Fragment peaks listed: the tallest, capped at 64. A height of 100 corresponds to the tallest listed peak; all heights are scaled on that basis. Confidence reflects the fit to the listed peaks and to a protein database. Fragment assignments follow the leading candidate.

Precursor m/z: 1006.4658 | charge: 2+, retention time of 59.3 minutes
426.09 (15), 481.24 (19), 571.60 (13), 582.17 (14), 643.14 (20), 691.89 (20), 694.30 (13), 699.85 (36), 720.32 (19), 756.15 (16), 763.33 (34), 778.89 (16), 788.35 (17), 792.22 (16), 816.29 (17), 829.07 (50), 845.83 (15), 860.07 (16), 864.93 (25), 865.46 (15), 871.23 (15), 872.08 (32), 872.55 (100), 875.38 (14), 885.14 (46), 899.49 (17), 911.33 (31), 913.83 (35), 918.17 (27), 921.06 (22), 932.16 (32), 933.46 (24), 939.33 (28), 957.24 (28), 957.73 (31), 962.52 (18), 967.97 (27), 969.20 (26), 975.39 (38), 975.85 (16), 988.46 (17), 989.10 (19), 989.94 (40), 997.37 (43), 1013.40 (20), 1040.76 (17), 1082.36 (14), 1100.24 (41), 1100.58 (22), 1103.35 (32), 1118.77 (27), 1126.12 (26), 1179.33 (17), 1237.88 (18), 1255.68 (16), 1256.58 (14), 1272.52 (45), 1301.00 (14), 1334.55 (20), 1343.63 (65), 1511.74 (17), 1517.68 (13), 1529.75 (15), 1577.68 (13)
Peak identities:
m/z 1343.63: y13
m/z 885.14: y18²⁺
m/z 997.37: p-H2O²⁺
m/z 1100.24: b13
m/z 1013.40: y9
m/z 1511.74: y15-H2O
m/z 756.15: b9
m/z 1529.75: y15
m/z 1082.36: b13-H2O
Potential peptides:
1. GADPAAADSGGETPQQIAEAR, probability 90%
Elemental formula: C81H130N26O34 | Monoisotopic mass: 2010.9243 Da | Mass error: -3.6 ppm | Intensity explained: 17% | Bonds covered: 6 of 20 | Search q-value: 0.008 | Source protein: J domain-containing protein (AB1Y20_018166, A0AB34JMP4) | Species: Prymnesium parvum | Measured neutral mass: 2010.917 Da

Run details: Species sampled: Prymnesium parvum. Sample details: strain: 12B1; material: lyophilized cell pellet; extract: tryptic peptides (urea/SDS lysate). The sample was digested using trypsin. Instrument and fragmentation method: Orbitrap Fusion, CID. Fragment tolerance: 0.5 m/z.